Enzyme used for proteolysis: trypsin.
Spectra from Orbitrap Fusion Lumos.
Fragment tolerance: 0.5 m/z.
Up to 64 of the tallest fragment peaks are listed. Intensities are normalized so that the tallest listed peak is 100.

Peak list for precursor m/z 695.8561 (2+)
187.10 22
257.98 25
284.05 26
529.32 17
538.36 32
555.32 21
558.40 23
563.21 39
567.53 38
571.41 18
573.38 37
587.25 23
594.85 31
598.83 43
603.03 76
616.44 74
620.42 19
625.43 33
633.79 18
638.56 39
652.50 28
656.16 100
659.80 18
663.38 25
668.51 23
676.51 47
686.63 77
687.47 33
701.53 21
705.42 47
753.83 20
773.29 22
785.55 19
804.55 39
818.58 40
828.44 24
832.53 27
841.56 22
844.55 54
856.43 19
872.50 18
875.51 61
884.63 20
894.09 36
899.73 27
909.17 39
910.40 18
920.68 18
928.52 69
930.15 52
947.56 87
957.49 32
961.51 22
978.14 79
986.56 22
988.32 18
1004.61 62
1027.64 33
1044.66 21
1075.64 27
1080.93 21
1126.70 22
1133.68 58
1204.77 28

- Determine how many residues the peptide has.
  The peptide has 13 residues.

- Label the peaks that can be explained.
  563.21 is y5; 676.51 is y6; 804.55 is y7; 875.51 is y8; 1004.61 is y9; 1133.68 is y10; 567.53 is y10 2+; 1204.77 is y11; 603.03 is y11 2+; 638.56 is y12 2+; 187.10 is b2; 587.25 is b6; 828.44 is b8; 957.49 is b9; 986.56 is y9-H2O; 558.40 is y10-H2O 2+; 686.63 is p-H2O 2+

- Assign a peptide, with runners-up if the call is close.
  DAAEEAKIELSSK - confident